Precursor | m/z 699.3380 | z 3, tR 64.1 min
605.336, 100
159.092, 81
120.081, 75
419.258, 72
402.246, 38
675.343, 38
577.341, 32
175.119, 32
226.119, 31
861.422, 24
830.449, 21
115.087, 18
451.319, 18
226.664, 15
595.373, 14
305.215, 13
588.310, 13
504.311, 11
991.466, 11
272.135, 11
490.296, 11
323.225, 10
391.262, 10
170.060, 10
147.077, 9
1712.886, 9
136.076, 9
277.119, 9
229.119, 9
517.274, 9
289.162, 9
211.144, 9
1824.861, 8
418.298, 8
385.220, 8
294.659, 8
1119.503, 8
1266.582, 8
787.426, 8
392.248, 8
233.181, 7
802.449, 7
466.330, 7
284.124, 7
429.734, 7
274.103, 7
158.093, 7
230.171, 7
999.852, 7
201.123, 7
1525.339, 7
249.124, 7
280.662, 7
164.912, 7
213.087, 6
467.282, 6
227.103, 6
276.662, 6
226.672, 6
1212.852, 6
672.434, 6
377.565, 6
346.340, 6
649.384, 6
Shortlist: {"[+304.2071]-NWPQFEEWSADLNR": 0.99}
Chemical formula: C89[13C]7H135N23[15N]2O28
Precursor mass error: -7.7 ppm
Bonds covered: 11 of 13
Organism: Homo sapiens
Peptide ends: one end was not made by the enzyme
Annotated peaks: 120.081 -> imm F, 158.093 -> y1-NH3, 159.092 -> imm W, 175.119 -> y1, 201.123 -> DL-CO internal, 226.119 -> PQ internal, 229.119 -> DL internal, 249.124 -> FE-CO internal, 272.135 -> y2-NH3, 274.103 -> SAD internal, 277.119 -> FE internal, 289.162 -> y2, 294.659 -> y5²⁺, 305.215 -> whole tag, 385.220 -> y3-NH3, 391.262 -> a1, 402.246 -> y3, 419.258 -> b1, 517.274 -> y4, 577.341 -> a2, 588.310 -> y5, 605.336 -> b2, 675.343 -> y6, 802.449 -> a4, 830.449 -> b4, 861.422 -> y7, 1119.503 -> y9, 1266.582 -> y10

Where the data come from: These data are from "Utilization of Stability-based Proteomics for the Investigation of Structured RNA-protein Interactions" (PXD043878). Source species: Homo sapiens. The sample: strain: LNCaP; material: nuclear lysate. Digest: trypsin. Instrument and fragmentation method: Orbitrap Exploris 480, HCD.